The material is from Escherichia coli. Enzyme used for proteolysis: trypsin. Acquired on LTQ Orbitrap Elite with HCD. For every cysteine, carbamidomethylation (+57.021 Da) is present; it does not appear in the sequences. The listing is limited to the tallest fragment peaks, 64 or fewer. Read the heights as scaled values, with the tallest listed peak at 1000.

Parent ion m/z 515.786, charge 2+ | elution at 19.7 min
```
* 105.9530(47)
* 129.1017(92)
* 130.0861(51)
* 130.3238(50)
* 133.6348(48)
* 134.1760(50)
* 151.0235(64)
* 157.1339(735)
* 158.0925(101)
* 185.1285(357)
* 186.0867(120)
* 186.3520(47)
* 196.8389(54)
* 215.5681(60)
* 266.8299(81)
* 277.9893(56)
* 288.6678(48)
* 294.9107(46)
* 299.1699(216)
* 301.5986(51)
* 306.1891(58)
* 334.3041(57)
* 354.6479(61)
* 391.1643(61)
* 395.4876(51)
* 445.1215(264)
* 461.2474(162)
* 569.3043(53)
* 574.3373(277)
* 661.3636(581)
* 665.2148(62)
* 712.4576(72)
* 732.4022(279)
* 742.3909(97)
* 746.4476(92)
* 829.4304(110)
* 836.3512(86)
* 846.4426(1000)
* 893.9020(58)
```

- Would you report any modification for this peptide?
  No modifications to list.

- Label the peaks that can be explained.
  157.1339 a2+
158.0925 int. NA-CO
185.1285 b2+
186.0867 int. NA
299.1699 b3+
461.2474 y4+
574.3373 y5+
661.3636 y6+
732.4022 y7+
846.4426 y8+

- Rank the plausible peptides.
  {"AINASLQRSA": "99%"}